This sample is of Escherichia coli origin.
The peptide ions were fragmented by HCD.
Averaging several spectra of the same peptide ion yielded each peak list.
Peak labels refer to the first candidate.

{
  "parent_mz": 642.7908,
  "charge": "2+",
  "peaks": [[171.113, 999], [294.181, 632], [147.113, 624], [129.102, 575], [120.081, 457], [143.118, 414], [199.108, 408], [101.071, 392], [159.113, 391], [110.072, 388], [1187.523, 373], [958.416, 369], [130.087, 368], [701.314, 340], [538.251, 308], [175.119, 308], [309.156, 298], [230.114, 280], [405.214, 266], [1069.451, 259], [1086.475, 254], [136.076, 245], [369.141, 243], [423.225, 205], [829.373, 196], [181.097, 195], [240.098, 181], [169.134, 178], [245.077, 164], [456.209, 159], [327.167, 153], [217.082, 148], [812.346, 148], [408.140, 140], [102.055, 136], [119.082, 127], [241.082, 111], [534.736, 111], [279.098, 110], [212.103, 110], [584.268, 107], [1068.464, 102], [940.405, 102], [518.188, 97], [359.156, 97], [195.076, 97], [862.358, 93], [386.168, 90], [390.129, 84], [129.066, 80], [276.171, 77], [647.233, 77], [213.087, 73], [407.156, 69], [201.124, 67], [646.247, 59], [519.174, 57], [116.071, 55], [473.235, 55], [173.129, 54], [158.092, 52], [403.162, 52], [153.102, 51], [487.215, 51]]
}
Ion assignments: [(147.113, "y1"), (294.181, "y2"), (423.225, "y3"), (538.251, "y4"), (701.314, "y5"), (829.373, "y6"), (958.416, "y7"), (1086.475, "y8"), (1187.523, "y9"), (199.108, "b2"), (327.167, "b3"), (456.209, "b4"), (584.268, "b5"), (862.358, "b7"), (129.102, "y1-H2O"), (130.087, "y1-NH3"), (276.171, "y2-H2O"), (405.214, "y3-H2O"), (812.346, "y6-NH3"), (940.405, "y7-H2O"), (1068.464, "y8-H2O"), (1069.451, "y8-NH3"), (534.736, "y8-H2O++"), (181.097, "b2-H2O"), (309.156, "b3-H2O"), (171.113, "a2"), (212.103, "int TQ-H2O"), (217.082, "int DE-CO"), (230.114, "int TQ"), (245.077, "int DE"), (279.098, "int YD"), (359.156, "int TQE"), (386.168, "int QEQ"), (390.129, "int YDE-H2O"), (407.156, "int QYD"), (408.140, "int YDE"), (487.215, "int TQEQ"), (101.071, "imm(Q)"), (102.055, "imm(E)"), (120.081, "imm(F)"), (136.076, "imm(Y)")]
Best hit: PTQEQYDEFK
Estimated probability: 0.99
PTMs: none | Intensity explained: 76% | Bond coverage: 9 of 9 | From protein: Citrate synthase (gltA, P0ABH7) | Position in protein: 96-105 | Species: Escherichia coli